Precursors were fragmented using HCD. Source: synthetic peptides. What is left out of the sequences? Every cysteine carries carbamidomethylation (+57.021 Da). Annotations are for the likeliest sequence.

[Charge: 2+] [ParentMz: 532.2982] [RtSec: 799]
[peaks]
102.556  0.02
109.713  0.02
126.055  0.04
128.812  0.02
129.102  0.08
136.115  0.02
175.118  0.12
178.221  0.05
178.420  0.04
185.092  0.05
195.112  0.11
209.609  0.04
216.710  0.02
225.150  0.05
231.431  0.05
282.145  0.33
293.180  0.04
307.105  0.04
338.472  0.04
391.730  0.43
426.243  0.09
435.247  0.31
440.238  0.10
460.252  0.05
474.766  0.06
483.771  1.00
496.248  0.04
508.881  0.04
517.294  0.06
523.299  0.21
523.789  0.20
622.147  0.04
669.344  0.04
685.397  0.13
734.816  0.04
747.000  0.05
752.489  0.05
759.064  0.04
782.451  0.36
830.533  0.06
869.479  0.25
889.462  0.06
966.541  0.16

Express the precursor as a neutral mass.
The m/z less the proton mass (1.00728), all multiplied by 2, is 1062.582 Da.

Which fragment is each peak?
y9++ (483.771) | y7++ (391.730) | y7 (782.451) | b3 (282.145) | y8++ (435.247) | y8 (869.479) | prec-H2O++ (523.299) | prec-NH3++ (523.789) | y9 (966.541) | y6 (685.397) | y1 (175.118) | b2 (195.112) | y8-H2O++ (426.243) | y9-H2O++ (474.766) | b9 (889.462) | y4 (460.252) | int PS (185.092)

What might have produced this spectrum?
PPSPPKSPTR
Estimated confidence: almost certain

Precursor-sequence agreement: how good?
Calculated m/z: 532.2984; error: -0.3 ppm.

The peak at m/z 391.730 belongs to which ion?
The ion at m/z 391.730 is y7++, corresponding to the last 7 residues (PPKSPTR), charge 2+.

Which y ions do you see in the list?
y1, y4, y6, y7, y8 and y9.

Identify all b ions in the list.
b2, b3 and b9.